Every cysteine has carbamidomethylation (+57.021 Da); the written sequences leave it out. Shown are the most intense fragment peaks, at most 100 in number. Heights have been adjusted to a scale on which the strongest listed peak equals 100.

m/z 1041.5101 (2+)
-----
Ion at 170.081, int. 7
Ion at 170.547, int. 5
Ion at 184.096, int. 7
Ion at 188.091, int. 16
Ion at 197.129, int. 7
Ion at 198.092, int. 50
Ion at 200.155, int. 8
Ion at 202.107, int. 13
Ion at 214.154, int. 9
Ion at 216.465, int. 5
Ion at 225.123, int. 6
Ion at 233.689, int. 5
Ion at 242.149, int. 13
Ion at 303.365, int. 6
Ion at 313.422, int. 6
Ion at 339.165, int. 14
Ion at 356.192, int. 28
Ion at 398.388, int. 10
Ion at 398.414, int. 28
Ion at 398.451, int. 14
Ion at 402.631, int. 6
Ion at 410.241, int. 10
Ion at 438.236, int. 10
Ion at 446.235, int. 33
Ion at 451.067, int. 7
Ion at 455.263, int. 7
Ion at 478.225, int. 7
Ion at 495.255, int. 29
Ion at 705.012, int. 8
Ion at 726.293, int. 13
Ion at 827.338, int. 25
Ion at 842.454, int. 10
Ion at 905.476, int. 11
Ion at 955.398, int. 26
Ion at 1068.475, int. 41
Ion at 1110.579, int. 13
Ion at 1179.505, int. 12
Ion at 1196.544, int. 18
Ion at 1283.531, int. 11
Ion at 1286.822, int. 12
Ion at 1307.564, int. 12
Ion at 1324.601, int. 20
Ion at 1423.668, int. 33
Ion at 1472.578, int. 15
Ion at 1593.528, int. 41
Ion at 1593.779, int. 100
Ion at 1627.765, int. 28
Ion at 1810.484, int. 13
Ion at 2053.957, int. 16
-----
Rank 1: QLNVGFVQQIQTTCSACK
Posterior probability: 99%
Mods: only the fixed ones
Formula: C87H144N26O29S2
Bonds covered: 10 of 17
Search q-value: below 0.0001
Source protein: Putative hsp40, subfamily A, members 1,2,4 (G4V805)
Residues: 164-181
Neutral mass: 2081.006 Da
Residues the ladder does not order: Q1-L2, G5-F6, T13-K18
Annotation:
m/z 214.154: a2
m/z 225.123: b2-NH3
m/z 242.149: b2
m/z 339.165: b3-NH3
m/z 356.192: b3
m/z 438.236: b4-NH3
m/z 455.263: b4
m/z 495.255: b5-NH3
m/z 726.293: y6
m/z 827.338: y7
m/z 955.398: y8
m/z 1068.475: y9
m/z 1179.505: y10-NH3
m/z 1196.544: y10
m/z 1307.564: y11-NH3
m/z 1324.601: y11
m/z 1423.668: y12
m/z 1627.765: y14

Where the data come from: Sample origin: Schistosoma mansoni. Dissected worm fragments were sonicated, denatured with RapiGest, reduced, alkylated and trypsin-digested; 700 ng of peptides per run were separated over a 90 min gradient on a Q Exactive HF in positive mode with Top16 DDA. Sample conditions: material: esophageal fragment of adult worm; time: adult, 45 days after mouse infection. Proteins were cut into peptides with trypsin. The instrument was Q Exactive HF.